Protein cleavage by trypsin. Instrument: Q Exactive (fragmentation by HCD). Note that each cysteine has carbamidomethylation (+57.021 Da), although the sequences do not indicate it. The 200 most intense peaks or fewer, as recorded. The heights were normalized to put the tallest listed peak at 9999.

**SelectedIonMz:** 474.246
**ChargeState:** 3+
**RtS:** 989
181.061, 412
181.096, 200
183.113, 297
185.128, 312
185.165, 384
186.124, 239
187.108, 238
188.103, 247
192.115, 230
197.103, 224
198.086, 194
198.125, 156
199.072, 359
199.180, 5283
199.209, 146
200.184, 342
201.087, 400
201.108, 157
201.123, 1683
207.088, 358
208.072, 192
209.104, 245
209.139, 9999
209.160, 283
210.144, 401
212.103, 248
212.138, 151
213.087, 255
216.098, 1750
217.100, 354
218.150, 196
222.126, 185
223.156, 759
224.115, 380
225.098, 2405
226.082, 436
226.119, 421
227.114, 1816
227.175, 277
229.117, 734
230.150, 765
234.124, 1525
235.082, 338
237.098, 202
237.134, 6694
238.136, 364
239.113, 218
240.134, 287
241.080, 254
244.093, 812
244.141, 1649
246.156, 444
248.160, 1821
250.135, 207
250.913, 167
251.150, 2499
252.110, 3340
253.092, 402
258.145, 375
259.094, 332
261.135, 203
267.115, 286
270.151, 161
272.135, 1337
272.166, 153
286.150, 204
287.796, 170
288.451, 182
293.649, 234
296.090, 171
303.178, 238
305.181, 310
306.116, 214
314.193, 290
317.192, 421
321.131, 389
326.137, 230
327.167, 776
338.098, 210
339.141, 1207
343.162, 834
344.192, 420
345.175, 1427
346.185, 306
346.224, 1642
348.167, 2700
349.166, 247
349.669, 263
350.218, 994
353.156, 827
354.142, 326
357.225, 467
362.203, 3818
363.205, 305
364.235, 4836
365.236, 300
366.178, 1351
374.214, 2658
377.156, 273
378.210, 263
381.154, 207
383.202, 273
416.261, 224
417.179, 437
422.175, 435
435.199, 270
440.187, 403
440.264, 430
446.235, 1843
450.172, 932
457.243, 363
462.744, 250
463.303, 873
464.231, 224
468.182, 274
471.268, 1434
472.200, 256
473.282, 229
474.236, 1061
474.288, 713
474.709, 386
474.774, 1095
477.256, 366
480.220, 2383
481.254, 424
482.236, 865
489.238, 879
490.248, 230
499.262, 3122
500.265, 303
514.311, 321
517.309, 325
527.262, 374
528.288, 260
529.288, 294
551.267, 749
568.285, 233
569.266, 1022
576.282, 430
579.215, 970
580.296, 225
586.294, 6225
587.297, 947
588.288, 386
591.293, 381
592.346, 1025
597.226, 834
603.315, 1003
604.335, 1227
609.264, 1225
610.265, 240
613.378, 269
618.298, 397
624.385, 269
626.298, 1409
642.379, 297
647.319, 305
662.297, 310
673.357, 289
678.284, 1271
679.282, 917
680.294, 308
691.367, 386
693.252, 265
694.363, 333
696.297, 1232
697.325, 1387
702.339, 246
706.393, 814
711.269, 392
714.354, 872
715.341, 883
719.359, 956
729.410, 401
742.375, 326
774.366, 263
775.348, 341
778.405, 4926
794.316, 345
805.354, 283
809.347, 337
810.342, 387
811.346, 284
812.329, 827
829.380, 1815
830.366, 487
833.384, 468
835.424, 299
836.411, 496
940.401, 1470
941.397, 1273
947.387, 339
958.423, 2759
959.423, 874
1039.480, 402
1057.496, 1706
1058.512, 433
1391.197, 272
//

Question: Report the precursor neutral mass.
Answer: 1419.716 Da, calculated as (m/z − 1.00728) × 3.

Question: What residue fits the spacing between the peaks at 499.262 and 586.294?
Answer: Observed 87.032, residue mass 87.032, matched to serine (S).

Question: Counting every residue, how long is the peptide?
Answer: The peptide is 12 residues long.

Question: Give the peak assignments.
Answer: y2+ +TK 248.16 | y3+ +N 362.20 | y4+ +H 499.26 | y4++ 250.14 | y5+ +S 586.29 | y5++ 293.65 | y6+ +E 715.34 | y7+ +N 829.38 | y8+ +E 958.42 | y9+ +V 1057.50 | b2+ +LI 227.18 | b3+ +H 364.24 | b4+ +V 463.30 | b5+ +E 592.35 | b6+ +N 706.39 | b7+ +E 835.42 | y2-H2O+ 230.15 | y3-H2O+ 344.19 | y3-NH3+ 345.18 | y4-H2O+ 481.25 | y4-NH3+ 482.24 | y5-H2O+ 568.29 | y5-NH3+ 569.27 | y6-H2O+ 697.33 | y9-H2O+ 1039.48 | b3-H2O+ 346.22 | a2+ 199.18 | int SHN-H2O 321.13 | int SHN 339.14 | int VEN 343.16 | int HVE-H2O 348.17 | int IHV 350.22 | int HNT 353.16 | int ESH 354.14 | int HVE 366.18 | int SHNT 440.19 | int NESH 468.18 | int VENE 472.20 | int HVEN 480.22 | a2+ iso1 200.18 | y3+ iso1 363.21 | b3+ iso1 365.24 | y4+ iso1 500.27 | y5+ iso1 587.30 | y8+ iso1 959.42

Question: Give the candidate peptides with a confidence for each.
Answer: LIHVENESHNTK
Confidence: 98%

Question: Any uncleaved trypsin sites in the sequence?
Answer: The peptide contains none.

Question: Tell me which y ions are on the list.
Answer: y2, y3, y4, y5, y6, y7, y8 and y9.